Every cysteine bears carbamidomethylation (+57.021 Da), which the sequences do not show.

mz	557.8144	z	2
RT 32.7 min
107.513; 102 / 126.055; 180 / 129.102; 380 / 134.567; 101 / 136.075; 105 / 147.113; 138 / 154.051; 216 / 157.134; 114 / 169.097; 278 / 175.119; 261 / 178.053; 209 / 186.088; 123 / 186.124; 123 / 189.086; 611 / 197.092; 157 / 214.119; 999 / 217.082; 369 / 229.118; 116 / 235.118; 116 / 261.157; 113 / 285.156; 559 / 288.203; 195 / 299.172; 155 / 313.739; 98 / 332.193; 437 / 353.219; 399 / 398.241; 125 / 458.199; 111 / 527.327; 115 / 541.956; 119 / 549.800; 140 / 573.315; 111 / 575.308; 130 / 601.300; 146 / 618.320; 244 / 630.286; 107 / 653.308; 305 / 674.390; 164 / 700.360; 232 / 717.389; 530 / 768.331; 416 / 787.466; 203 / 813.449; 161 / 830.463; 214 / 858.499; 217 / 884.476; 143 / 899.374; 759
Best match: VNALVER[Deamidated]ANK
Reliability: 90%
Chemical formula: C47H83N15O16 | Theoretical neutral mass: 1113.6142 Da | Precursor error: +0.0 ppm | Matched intensity: 40% | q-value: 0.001 | Observed mass: 1113.614 Da | Order not shown by the fragments: V1-N2, E6-R7
Matched peaks: y1-H2O 129.102 | y1 147.113 | a2 186.124 | b2-NH3 197.092 | b2 214.119 | y2 261.157 | b3 285.156 | internal NAL 299.172 | y3 332.193 | b4 398.241 | y5-NH3 601.300 | y5 618.320 | y6-NH3 700.360 | y6 717.389 | y7-NH3 813.449

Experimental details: Proteolysis: trypsin. These are HCD spectra acquired on Q Exactive.